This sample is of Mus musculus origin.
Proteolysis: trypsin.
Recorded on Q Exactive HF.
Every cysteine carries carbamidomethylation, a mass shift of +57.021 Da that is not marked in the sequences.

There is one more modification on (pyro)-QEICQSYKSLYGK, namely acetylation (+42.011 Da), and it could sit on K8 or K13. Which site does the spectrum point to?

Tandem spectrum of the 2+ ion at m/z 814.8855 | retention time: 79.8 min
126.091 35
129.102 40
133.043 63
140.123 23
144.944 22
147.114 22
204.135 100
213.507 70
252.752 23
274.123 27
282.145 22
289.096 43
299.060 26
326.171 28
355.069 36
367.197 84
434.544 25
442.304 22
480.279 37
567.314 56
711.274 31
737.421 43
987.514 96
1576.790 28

Agreement with y2 at 204.135, y3 at 367.197 and y5 at 567.314 is found for K8 but not for K13. It is on K8, making the peptide (pyro)-QEICQSYK(ac)SLYGK.

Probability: 0.99
Annotation: 147.11 y1, 204.14 y2, 367.20 y3, 480.28 y4, 567.31 y5, 737.42 y6, 987.51 y8, 129.10 y1-H2O, 711.27 b6-H2O, 326.17 a3, 274.12 internal IC, 289.10 internal CQ, 126.09 imm(K(ac)-NH3), 133.04 imm(C(cam))